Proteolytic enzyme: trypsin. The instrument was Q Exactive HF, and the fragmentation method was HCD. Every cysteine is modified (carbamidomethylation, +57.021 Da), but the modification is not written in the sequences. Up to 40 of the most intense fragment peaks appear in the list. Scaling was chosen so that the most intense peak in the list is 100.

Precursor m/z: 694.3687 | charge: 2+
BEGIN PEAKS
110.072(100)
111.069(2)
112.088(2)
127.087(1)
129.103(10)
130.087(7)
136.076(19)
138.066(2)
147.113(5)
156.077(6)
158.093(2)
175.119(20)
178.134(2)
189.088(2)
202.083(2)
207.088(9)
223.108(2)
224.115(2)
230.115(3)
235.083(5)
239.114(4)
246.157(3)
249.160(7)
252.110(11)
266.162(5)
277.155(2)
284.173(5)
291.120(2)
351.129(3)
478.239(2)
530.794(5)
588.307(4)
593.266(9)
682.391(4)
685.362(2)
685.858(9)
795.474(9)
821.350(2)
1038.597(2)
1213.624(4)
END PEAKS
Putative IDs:
#1 VNNKDLPAPIER with a sodium ion in place of a proton (+21.982 Da) (unlocalised) (tentative, 40%)
Observed mass: 1386.723 Da
Peak labels: 112.09: Imm-R-NH3, 158.09: y1-NH3+, 175.12: y1+, 530.79: y9++, 593.27: b5+, 682.39: y6+, 685.36: parent-H2O++, 685.86: parent-NH3++, 795.47: y7+, 1213.62: b11+